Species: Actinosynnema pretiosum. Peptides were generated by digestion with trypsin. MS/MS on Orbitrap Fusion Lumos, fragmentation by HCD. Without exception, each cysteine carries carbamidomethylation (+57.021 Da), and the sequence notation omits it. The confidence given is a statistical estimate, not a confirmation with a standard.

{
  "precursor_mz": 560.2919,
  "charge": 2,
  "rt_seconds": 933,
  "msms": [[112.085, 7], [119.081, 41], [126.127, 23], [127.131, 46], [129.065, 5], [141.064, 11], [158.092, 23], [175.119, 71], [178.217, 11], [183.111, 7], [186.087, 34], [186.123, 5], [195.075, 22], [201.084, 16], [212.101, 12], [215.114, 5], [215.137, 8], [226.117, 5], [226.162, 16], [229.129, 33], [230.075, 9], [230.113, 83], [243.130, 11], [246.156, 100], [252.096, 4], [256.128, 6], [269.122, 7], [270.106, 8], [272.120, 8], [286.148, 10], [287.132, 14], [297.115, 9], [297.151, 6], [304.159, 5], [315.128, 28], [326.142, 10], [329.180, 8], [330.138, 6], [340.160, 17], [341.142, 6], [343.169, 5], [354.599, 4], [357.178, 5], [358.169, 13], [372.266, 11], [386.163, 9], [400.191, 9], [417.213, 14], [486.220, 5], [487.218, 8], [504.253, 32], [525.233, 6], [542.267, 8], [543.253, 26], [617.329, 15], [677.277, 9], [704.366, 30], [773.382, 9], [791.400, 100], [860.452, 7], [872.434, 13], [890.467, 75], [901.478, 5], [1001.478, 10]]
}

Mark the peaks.
112.085 -> imm. R-NH3 | 158.092 -> y1-NH3 | 175.119 -> y1 | 186.087 -> int. GQ | 212.101 -> b2-H2O | 230.113 -> b2 | 286.148 -> y2-NH3 | 329.180 -> b3 | 330.138 -> int. SGGQ | 343.169 -> y3-NH3 | 400.191 -> y4-NH3 | 486.220 -> b5-NH3 | 504.253 -> y5 | 617.329 -> y6 | 704.366 -> y7 | 773.382 -> y8-H2O | 791.400 -> y8 | 890.467 -> y9

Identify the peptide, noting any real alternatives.
1. TQVSSLSGGQR, probability 0.99

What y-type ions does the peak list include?
y1, y5, y6, y7, y8 and y9.

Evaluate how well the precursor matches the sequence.
The theoretical m/z is 560.2913, which gives an error of +1.1 ppm.

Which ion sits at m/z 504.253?
m/z 504.253, ion y5, the last 5 residues (SGGQR), charge 1+.

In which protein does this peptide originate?
Sugar ABC transporter ATP-binding protein (KCV87_12935, A0AA45LAT6), residues 139 to 149.